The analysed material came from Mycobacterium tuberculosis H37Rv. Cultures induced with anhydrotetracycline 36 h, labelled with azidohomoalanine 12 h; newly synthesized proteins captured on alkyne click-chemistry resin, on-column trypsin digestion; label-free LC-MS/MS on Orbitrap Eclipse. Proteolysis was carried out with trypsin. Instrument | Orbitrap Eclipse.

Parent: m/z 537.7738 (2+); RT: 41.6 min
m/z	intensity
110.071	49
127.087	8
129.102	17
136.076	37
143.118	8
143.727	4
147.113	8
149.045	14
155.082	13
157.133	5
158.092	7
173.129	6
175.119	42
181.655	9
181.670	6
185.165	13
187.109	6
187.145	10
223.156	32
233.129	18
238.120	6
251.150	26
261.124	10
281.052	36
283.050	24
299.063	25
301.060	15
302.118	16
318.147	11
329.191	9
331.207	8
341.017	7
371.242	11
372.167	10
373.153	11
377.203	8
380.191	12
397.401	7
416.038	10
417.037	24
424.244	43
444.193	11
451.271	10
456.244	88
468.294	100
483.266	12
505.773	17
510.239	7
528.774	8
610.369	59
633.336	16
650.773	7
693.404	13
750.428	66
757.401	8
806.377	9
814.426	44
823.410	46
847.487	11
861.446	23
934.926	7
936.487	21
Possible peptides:
  YPGM[Oxidation]AAPPVR - confident, 99%
Modifications: oxidation on M4
Chemical formula: C48H75N13O13S
Calculated monoisotopic mass: 1073.5328 Da
Mass error: +0.2 ppm
Bonds covered: 7 of 9
Source protein: ESX-3 secretion system protein EccC3 (eccC3, P9WNA9)
Residues the ladder does not order: P8-V9
Peak labels: 175.119 [y1 +R], 371.242 [y3 +PV], 468.294 [y4 +P], 610.369 [y6 +AA], 757.401 [y7 +M[Oxidation]], 814.426 [y8 +G], 456.244 [y9 2+ +P], 261.124 [b2 +YP], 318.147 [b3 +G], 158.092 [y1-NH3], 451.271 [y4-NH3], 693.404 [y7-CH4SO], 750.428 [y8-CH4SO], 424.244 [y9-CH4SO 2+], 233.129 [a2], 505.773 [parent-CH4SO 2+], 528.774 [parent-H2O 2+], 302.118 [int. PGM[Oxidation]], 373.153 [int. PGM[Oxidation]A], 444.193 [int. PGM[Oxidation]AA], 136.076 [imm. Y]